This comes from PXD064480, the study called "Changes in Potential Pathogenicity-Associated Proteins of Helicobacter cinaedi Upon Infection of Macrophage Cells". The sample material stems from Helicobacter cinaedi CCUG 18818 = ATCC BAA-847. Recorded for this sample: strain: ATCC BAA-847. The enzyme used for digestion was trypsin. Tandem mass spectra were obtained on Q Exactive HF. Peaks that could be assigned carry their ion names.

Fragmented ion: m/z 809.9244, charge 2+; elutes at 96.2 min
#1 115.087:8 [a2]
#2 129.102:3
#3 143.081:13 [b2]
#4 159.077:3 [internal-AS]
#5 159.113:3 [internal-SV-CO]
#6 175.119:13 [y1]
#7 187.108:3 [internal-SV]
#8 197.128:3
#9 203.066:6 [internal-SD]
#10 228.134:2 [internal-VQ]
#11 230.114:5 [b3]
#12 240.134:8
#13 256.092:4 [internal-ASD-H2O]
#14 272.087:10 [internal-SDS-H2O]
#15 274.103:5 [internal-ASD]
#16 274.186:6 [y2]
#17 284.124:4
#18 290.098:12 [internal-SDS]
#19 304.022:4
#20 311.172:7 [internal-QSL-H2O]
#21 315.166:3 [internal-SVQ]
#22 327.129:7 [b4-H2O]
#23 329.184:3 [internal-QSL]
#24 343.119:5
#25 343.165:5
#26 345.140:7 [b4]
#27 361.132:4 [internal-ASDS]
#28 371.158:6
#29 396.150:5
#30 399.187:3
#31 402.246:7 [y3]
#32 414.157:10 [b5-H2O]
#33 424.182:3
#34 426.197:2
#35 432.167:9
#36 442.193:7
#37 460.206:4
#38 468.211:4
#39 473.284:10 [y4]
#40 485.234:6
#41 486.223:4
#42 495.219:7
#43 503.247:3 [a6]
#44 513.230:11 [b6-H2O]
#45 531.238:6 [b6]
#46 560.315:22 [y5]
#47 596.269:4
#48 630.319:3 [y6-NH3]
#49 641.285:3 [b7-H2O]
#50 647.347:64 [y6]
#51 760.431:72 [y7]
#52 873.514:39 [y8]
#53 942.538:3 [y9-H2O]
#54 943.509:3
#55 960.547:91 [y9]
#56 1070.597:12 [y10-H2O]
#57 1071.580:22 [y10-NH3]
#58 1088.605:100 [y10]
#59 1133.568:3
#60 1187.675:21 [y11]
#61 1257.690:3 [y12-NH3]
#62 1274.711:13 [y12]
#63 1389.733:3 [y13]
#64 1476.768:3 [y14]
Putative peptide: AASDSVQSLLSSAQVR [confident]
PTMs: none; Molecular formula: C66H115N21O26; Theoretical neutral mass: 1617.8322 Da; Error: +1.3 ppm; Matched intensity: 86%; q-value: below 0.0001